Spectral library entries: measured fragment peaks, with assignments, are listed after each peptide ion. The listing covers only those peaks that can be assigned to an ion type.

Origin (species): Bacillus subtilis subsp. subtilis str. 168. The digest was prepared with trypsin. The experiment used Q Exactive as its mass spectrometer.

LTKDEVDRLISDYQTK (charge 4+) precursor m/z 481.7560
101.071 = 7% (Imm-Q)
102.055 = 4% (Imm-E)
129.102 = 100% (y1-H2O)
130.087 = 9% (y1-NH3)
136.076 = 45% (Imm-Y)
147.113 = 22% (y1)
173.129 = 3% (int(IS-CO))
183.113 = 2% (int(IS-H2O))
187.144 = 8% (a2)
197.129 = 3% (b2-H2O)
201.124 = 8% (int(IS))
215.138 = 6% (b2)
229.118 = 2% (int(EV))
230.150 = 16% (y2-H2O)
248.160 = 22% (y2)
292.129 = 4% (int(YQ))
345.176 = 3% (int(TKD))
358.209 = 5% (y3-H2O)
359.193 = 11% (y3-NH3)
376.218 = 4% (y3)
479.254 = 4% (b8^2+)
539.283 = 16% (y4)
570.627 = 2% (y14^3+)
587.294 = 3% (b5)
627.333 = 3% (b11-NH3^2+)
654.306 = 5% (y5)
741.335 = 8% (y6)
1581.771 = 25% (y13)
How sure: firm

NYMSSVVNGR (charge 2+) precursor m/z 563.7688
104.054 = 11% (Imm-M)
136.076 = 47% (Imm-Y)
250.119 = 100% (a2)
278.114 = 24% (b2)
346.184 = 13% (y3)
409.154 = 6% (b3)
445.251 = 12% (y4)
631.352 = 13% (y6)
718.381 = 63% (y7)
849.427 = 58% (y8)
How sure: firm

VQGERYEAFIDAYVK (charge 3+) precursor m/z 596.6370
102.056 = 6% (Imm-E)
120.081 = 58% (Imm-F)
129.103 = 36% (y1-H2O)
130.087 = 33% (y1-NH3)
136.076 = 60% (Imm-Y)
147.113 = 49% (y1)
211.109 = 16% (b2-NH3)
228.135 = 15% (b2)
246.182 = 29% (y2)
350.135 = 7% (int(DAY))
409.246 = 10% (y3)
480.282 = 17% (y4)
708.390 = 13% (y6)
862.410 = 6% (b7)
933.436 = 8% (b8)
1560.774 = 100% (y13)
1670.815 = 8% (y14-H2O)
1671.808 = 30% (y14-NH3)
1688.835 = 36% (y14)
How sure: firm

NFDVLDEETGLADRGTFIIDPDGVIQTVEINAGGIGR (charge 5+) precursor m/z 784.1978
102.056 = 11% (Imm-E)
120.081 = 69% (Imm-F)
173.129 = 12% (int(TV-CO))
175.120 = 8% (y1)
201.124 = 16% (int(TV))
213.087 = 21% (int(DP))
228.136 = 9% (int(IN))
229.119 = 23% (int(LD))
232.141 = 22% (y2)
234.124 = 75% (a2)
242.150 = 16% (int(IQ))
262.119 = 79% (b2)
270.109 = 31% (int(PDG))
369.178 = 39% (int(PDGV))
377.147 = 61% (b3)
385.138 = 13% (int(DPDG))
402.247 = 23% (y4)
448.221 = 10% (a4)
459.269 = 97% (y5)
476.215 = 40% (b4)
482.261 = 18% (int(PDGVI))
530.307 = 53% (y6)
589.300 = 13% (b5)
598.827 = 8% (y12-H2O^2+)
610.320 = 14% (int(PDGVIQ))
627.325 = 8% (y7-NH3)
644.350 = 88% (y7)
704.325 = 10% (b6)
757.434 = 54% (y8)
869.456 = 11% (y9-NH3)
886.478 = 100% (y9)
931.941 = 9% (b17-H2O^2+)
985.546 = 37% (y10)
1086.593 = 48% (y11)
1197.620 = 12% (y12-NH3)
1214.648 = 33% (y12)
1327.732 = 25% (y13)
1695.905 = 44% (y17)
1715.787 = 18% (b16-H2O)
1733.810 = 8% (b16)
1880.872 = 17% (b17)
How sure: firm

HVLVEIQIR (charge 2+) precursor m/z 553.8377
101.071 = 8% (Imm-Q)
102.055 = 6% (Imm-E)
110.072 = 100% (Imm-H)
158.092 = 5% (y1-NH3)
175.119 = 20% (y1)
209.140 = 83% (a2)
215.139 = 11% (int(EI-CO))
237.135 = 58% (b2)
243.135 = 3% (int(EI))
332.207 = 12% (b3-H2O)
350.219 = 4% (b3)
529.340 = 4% (y4)
658.384 = 3% (y5)
757.455 = 10% (y6)
870.541 = 81% (y7)
969.596 = 19% (y8)
How sure: firm